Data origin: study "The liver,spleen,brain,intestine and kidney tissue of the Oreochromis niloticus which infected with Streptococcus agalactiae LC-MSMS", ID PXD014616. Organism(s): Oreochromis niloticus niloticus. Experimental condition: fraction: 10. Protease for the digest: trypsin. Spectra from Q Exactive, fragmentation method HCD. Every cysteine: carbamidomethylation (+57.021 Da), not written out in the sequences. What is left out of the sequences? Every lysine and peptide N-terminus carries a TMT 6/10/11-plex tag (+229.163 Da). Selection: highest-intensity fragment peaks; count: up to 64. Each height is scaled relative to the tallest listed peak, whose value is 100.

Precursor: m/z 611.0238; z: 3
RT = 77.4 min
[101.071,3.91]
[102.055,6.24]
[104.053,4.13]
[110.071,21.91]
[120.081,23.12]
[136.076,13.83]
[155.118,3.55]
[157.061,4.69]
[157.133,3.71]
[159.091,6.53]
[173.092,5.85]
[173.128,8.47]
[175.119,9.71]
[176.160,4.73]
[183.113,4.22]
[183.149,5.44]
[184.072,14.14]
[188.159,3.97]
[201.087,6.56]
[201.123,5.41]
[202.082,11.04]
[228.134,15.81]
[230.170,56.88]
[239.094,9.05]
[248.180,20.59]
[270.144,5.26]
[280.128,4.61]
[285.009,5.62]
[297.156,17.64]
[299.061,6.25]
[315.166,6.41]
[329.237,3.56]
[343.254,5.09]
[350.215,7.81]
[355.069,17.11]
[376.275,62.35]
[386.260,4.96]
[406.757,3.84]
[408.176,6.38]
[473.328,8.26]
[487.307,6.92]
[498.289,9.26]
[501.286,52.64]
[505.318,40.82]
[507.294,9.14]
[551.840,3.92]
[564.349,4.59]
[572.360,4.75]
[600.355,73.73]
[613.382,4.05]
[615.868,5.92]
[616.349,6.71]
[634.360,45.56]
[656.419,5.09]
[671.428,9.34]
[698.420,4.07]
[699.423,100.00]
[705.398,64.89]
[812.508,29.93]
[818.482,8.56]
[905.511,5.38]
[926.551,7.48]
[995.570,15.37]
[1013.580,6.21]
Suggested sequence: GVDVVLNSLAEEK
Est. probability: 99%
Other candidates: none close
Elemental formula: C75[13C]8H141N17[15N]2O26
Precursor mass error: -0.5 ppm
Backbone bonds with an ion: 11 of 12
From protein: Fatty acid synthase (FASN, A0A669BQD2)
Location: 1779-1791
Protein's organism: Oreochromis niloticus
Peaks accounted for:
Imm-E 102.055
AE-CO internal 173.092
SL-CO internal 173.128
SL-H2O internal 183.113
NS-H2O internal 184.072
AE internal 201.087
SL internal 201.123
NS internal 202.082
LN internal 228.134
whole tag 230.170
LNS-H2O internal 297.156
LNS internal 315.166
y1 376.275
b2 386.260
y2-H2O 487.307
b3 501.286
y2 505.318
a4 572.360
b4 600.355
y3-H2O 616.349
y3 634.360
a5 671.428
b5 699.423
y4 705.398
b6 812.508
y5 818.482
y6 905.511
b7 926.551
b8-H2O 995.570
b8 1013.580